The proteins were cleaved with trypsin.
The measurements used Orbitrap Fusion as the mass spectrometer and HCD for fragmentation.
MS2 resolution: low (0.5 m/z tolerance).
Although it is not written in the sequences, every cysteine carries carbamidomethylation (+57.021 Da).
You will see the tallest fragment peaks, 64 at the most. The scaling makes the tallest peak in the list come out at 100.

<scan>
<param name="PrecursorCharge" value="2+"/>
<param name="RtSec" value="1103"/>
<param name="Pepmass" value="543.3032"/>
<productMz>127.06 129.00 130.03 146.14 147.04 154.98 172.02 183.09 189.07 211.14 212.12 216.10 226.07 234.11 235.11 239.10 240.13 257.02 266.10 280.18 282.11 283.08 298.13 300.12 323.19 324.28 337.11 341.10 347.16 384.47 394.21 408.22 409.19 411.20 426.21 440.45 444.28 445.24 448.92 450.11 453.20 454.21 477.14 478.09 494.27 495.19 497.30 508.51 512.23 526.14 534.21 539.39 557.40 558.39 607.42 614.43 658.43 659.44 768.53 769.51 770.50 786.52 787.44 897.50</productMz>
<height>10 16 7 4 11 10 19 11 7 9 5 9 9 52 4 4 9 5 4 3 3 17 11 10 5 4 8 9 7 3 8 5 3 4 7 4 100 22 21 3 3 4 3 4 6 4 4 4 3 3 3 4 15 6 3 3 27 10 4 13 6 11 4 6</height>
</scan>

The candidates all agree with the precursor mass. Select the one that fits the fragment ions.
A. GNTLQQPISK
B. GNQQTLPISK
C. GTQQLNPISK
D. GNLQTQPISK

Answer: B

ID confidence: 99%
Peak identities:
| m/z | ion |
|---|---|
| 147.04 | y1+ |
| 234.11 | y2+ |
| 347.16 | y3+ |
| 444.28 | y4+ |
| 557.40 | y5+ |
| 658.43 | y6+ |
| 786.52 | y7+ |
| 172.02 | b2+ |
| 300.12 | b3+ |
| 129.00 | y1-H2O+ |
| 216.10 | y2-H2O+ |
| 426.21 | y4-H2O+ |
| 539.39 | y5-H2O+ |
| 768.53 | y7-H2O+ |
| 769.51 | y7-NH3+ |
| 897.50 | y8-NH3+ |
| 448.92 | y8-H2O++ |
| 154.98 | b2-NH3+ |
| 282.11 | b3-H2O+ |
| 283.08 | b3-NH3+ |
| 411.20 | b4-NH3+ |
| 512.23 | b5-NH3+ |
| 445.24 | y4+ M+1 |
| 558.39 | y5+ M+1 |
| 659.44 | y6+ M+1 |
| 770.50 | y7-NH3+ M+1 |
| 787.44 | y7+ M+1 |